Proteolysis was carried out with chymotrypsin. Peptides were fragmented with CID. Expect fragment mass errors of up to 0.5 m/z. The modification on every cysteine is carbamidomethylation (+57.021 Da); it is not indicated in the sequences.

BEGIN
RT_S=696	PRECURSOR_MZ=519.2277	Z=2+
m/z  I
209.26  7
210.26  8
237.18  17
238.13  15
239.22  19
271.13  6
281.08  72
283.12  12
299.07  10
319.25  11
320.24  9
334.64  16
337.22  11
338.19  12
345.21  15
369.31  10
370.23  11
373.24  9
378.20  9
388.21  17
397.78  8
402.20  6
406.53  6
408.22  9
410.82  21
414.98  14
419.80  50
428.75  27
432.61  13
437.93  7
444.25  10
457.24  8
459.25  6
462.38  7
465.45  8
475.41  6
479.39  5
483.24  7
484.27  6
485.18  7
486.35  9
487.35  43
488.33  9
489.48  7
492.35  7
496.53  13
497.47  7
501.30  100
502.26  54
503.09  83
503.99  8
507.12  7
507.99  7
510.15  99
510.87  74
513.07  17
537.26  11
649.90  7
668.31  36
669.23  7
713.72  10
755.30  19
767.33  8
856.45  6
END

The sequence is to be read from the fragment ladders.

Since the precursor at m/z 519.2277 has charge 2+, its neutral mass is 1036.441 Da.

With water plus a proton (19.018) as the starting point, the y ladder from the C-terminus reads:
y2 283.12: +264.10 = a mass that would fit T + Y
y3 370.23: +87.11 = S
y4 501.30: +131.07 = M
y6 767.33: +266.03 = a mass that would fit E + H
Between the last y ion and the whole peptide (MH+): 270.12 = a mass that would fit N + R

Start at 1.007 (a proton) and follow the b series from the N-terminus:
b2 271.13: +270.12 = a mass that would fit N + R
b3 408.22: +137.09 = H
b4 537.26: +129.04 = E
b5 668.31: +131.05 = M
b6 755.30: +86.99 = S
b7 856.45: +101.15 = T
MH+ minus water minus the last b ion: 162.99 = Y

These singly charged ions give only part of the sequence: {270.12}HEMSTY.

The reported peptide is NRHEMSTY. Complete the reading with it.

270.12 Da is NR, whose residues add up to 270.144.
Peptide mass: 1036.440 Da (calculated).

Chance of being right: 99%
Peak assignments: b2 (271.13); y2 (283.12); y3 (370.23); b3 (408.22); y7++ (462.38); y4-H2O (483.24); y4 (501.30); parent-H2O++ (510.15); b4 (537.26); b5 (668.31); b5 isotope (669.23); b6 (755.30); y6 (767.33); b7 (856.45)